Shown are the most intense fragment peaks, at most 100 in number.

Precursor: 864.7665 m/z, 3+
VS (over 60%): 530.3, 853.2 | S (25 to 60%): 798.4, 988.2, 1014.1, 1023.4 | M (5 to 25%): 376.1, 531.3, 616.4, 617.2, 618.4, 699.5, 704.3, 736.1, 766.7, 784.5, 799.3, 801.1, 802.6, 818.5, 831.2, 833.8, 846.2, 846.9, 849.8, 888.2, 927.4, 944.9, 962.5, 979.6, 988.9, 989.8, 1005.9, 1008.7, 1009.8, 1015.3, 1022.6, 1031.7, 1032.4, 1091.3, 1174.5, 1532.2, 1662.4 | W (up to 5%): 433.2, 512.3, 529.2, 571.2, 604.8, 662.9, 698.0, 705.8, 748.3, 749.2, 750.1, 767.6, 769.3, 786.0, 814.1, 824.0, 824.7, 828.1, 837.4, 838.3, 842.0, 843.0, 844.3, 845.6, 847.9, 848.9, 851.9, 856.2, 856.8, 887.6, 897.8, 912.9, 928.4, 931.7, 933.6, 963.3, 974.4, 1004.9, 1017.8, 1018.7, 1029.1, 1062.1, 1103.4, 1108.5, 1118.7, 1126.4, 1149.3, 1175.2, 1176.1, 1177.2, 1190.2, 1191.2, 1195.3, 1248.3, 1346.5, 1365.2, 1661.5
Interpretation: [TMT6plex]-DQLLVESC[Carbamidomethyl]DNEELNSSPGK[TMT6plex], 99%
Mods: a TMT 6/10/11-plex tag on the N-terminus, carbamidomethylation on C8 and a TMT 6/10/11-plex tag on K19
Theoretical neutral mass: 2591.2791 Da
Intensity explained: 44%
Observed mass: 2591.278 Da
Fragment assignments: 376.1 [y1], 433.2 [y2], 530.3 [y3], 531.3 [y3 M+1], 617.2 [y4], 699.5 [b4], 704.3 [y5], 766.7 [b11(2+)], 798.4 [b5], 799.3 [b5 M+1], 818.5 [y6], 831.2 [b12(2+)], 833.8 [y13(2+)], 888.2 [b13(2+)], 897.8 [y14(2+)], 927.4 [b6], 928.4 [b6 M+1], 944.9 [b14(2+)], 988.2 [b15(2+)], 1023.4 [b16-H2O(2+)], 1031.7 [b16(2+)], 1174.5 [b8]

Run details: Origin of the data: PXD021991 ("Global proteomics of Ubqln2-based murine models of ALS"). The study covers Homo sapiens and Mus musculus. Recorded for this sample: material: hippocampus; tmt channels: Ubqln2 knockout and wild type littermates mixed; method: TMT10-plex SPS-MS3, Orbitrap Fusion; fraction: 7. Digestion enzyme: trypsin. Fragment ions were generated by CID. Expect fragment mass errors of up to 0.5 m/z.